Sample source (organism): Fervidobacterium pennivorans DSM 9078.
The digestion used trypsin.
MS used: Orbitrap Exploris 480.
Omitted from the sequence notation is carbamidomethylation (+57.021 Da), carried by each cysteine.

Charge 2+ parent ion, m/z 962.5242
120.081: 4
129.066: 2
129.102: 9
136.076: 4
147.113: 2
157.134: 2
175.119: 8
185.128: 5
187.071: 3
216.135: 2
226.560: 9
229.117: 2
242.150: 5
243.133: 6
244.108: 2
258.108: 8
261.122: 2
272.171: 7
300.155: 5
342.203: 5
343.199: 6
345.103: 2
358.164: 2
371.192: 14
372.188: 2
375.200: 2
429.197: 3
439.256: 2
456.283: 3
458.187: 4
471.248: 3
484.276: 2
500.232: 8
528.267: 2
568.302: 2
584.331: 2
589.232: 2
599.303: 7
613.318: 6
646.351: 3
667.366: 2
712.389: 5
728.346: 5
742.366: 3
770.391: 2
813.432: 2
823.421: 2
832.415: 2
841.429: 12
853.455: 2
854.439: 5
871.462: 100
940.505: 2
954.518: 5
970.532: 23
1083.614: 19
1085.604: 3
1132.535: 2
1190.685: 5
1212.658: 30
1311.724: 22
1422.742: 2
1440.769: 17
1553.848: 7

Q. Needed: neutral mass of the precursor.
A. Result 1923.034 Da; calc: (m/z − 1.00728) × 2.

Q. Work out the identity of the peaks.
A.
y1 175.119
y3 375.200
y6 646.351
y8 871.462
y9 970.532
y10 1083.614
y11 1212.658
y12 1311.724
y13 1440.769
y14 1553.848
b2 185.128
b3 242.150
b4 371.192
b5 484.276
b6 613.318
b7 712.389
b8 841.429
b9 954.518
y8-H2O 853.455
y8-NH3 854.439
b8-H2O 823.421
a2 157.134
a4 343.199
a5 456.283
a8 813.432
internal AG 129.066
internal GE 187.071
internal EV 229.117
internal EL 243.133
internal AGE 258.108
internal GEL 300.155
internal LEV 342.203
internal GELE 429.197
internal ELVP 439.256
internal ELEV 471.248

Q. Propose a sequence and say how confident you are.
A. IAGELEVELVPQGTLAER
ID confidence: near certain

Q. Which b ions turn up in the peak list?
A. b2, b3, b4, b5, b6, b7, b8 and b9.